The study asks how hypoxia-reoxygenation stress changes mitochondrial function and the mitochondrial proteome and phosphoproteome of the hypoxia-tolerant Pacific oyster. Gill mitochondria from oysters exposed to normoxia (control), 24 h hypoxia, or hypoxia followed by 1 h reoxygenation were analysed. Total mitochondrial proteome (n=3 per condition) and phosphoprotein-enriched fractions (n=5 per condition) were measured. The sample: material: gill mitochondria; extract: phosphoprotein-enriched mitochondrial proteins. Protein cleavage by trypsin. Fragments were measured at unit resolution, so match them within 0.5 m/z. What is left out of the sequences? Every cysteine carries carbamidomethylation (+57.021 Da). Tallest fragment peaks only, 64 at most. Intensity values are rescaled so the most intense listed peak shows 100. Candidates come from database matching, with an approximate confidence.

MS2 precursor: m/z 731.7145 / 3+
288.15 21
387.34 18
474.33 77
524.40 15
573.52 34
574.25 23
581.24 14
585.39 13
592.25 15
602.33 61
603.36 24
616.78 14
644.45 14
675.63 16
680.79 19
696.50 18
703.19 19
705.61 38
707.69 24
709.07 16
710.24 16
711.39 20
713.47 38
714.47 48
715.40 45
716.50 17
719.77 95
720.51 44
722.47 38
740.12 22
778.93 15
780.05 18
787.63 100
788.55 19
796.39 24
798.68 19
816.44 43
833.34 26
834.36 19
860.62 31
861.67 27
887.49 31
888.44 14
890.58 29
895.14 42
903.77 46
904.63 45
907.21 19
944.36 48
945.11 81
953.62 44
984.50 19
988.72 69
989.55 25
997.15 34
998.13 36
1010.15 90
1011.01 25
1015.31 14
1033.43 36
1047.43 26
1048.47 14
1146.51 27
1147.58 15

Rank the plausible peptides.
AQYNDLQSLLCATLQSVLR
Match confidence: secure

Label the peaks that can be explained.
mz,ion
288.15,y2
387.34,y3
474.33,y4
602.33,y5
715.40,y6
816.44,y7
887.49,y8
1047.43,y9
524.40,y9^2
592.25,b5
833.34,b7
1033.43,b9
1146.51,b10
740.12,b13^2
796.39,b14^2
860.62,b15^2
903.77,b16^2
953.62,b17^2
1010.15,b18^2
895.14,b16-18^2
574.25,b10^2 or b5-18
603.36,y5+i
716.50,y6+i
888.44,y8+i
1048.47,y9+i
1147.58,b10+i